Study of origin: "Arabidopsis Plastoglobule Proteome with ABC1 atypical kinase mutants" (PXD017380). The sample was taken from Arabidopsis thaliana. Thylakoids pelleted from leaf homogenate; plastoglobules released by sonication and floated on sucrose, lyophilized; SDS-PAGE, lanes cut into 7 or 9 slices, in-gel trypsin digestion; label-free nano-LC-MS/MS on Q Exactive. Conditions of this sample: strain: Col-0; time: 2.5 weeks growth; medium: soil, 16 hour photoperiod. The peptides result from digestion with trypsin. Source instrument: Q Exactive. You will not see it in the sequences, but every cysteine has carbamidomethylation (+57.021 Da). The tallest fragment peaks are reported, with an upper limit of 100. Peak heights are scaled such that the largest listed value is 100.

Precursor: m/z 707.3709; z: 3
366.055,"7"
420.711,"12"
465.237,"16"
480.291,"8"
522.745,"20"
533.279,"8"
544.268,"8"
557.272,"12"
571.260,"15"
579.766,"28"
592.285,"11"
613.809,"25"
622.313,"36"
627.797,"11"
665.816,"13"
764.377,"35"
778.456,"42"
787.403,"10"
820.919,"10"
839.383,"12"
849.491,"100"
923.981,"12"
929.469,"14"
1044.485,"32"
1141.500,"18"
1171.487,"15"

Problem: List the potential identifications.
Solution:
* SWNRDKAADNIAANLYAVK, 0.99

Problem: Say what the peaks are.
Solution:
420.711,b7-H2O^2
465.237,b8^2
480.291,y4
522.745,b9^2
544.268,b4
571.260,b10-NH3^2
579.766,b10^2
627.797,b11-NH3^2
764.377,b14^2
778.456,y7
787.403,b6
820.919,b15^2
849.491,y8
929.469,b8
1044.485,b9
1141.500,b10-NH3

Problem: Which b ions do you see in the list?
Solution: b4, b6, b8, b9, b10, b14 and b15.

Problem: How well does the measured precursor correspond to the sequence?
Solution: The theoretical value, m/z 707.3676, yields a relative error of +4.6 ppm.

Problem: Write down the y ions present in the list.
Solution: y4, y7 and y8.